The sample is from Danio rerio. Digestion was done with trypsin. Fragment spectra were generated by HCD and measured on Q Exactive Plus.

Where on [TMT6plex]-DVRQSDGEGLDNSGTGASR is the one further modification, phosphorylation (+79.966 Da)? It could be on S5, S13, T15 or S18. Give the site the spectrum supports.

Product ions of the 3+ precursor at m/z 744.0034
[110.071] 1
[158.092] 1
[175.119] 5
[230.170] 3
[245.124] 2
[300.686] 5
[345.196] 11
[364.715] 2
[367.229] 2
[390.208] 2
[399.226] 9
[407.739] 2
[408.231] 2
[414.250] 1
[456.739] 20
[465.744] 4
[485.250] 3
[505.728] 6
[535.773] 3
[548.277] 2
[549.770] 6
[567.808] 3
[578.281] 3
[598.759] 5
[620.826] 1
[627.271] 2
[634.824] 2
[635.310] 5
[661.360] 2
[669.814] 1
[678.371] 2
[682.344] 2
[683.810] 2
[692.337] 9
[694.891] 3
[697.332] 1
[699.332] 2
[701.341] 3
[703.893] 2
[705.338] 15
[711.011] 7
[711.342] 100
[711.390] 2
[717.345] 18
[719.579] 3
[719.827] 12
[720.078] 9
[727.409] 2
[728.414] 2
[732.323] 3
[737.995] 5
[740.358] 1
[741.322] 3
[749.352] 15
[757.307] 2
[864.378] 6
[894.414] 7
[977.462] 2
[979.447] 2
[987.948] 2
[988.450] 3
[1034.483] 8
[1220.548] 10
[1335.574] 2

The observation of b6²⁺ at 505.728, y11 at 1034.483 and y13 at 1220.548 is consistent with S5 and inconsistent with S13. Placement on S5 fits b6²⁺ at 505.728, y11 at 1034.483 and y13 at 1220.548; placement on T15 does not. Checked against b6²⁺ at 505.728, y11 at 1034.483 and y13 at 1220.548: S5 fits, no fit for S18. Localized to S5: [TMT6plex]-DVRQS[Phospho]DGEGLDNSGTGASR.

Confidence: confident
Peak assignments: 158.092 y1-NH3; 175.119 y1; 230.170 intact tag; 245.124 y2-NH3; 300.686 b3²⁺; 345.196 b1; 364.715 b4²⁺; 390.208 y4; 399.226 b5-H3PO4²⁺; 456.739 b6-H3PO4²⁺; 485.250 b7-H3PO4²⁺; 505.728 b6²⁺; 548.277 y6; 549.770 b8-H3PO4²⁺; 578.281 b9-H3PO4²⁺; 598.759 b8²⁺; 627.271 b9²⁺; 634.824 b10-H3PO4²⁺; 635.310 y7; 683.810 b10²⁺; 692.337 b11-H3PO4²⁺; 711.342 prec-H3PO4³⁺; 711.390 b4-NH3; 732.323 y8-NH3; 737.995 prec-H2O³⁺; 741.322 b11²⁺; 749.352 y8; 864.378 y9; 894.414 y18-H3PO4²⁺; 977.462 y10; 979.447 b18-H3PO4²⁺; 1034.483 y11; 1220.548 y13; 1335.574 y14